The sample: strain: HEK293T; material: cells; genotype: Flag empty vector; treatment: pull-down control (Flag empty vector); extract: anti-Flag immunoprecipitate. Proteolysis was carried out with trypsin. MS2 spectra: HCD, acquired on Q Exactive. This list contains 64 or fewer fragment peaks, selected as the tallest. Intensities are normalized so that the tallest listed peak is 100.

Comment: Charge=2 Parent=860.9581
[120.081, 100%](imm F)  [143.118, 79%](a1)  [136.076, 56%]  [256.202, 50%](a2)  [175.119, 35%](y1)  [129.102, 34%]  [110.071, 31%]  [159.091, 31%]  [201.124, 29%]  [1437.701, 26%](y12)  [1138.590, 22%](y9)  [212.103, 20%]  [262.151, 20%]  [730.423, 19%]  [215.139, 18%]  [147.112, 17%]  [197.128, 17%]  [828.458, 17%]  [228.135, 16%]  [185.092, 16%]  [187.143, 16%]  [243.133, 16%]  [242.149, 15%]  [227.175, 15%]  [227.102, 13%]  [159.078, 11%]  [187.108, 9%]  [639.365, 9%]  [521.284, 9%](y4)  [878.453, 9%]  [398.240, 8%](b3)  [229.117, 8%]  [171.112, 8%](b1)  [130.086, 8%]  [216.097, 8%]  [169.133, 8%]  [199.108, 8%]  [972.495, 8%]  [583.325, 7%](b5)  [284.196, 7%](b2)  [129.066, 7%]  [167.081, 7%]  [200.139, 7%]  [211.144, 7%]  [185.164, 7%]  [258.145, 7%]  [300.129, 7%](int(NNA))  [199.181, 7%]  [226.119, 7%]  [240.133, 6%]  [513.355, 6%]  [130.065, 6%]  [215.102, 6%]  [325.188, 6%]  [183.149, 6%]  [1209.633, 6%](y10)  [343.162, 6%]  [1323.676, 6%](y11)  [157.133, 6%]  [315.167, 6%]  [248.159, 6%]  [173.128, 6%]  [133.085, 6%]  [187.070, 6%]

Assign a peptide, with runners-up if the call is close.
[Carbamidomethyl]-LLNNAFEELVAFQR [very likely]

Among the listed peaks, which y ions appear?
y1, y4, y9, y10, y11 and y12.

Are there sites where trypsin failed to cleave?
The peptide contains none.

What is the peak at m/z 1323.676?
m/z 1323.676, ion y11, the last 11 residues (NAFEELVAFQR), charge 1+.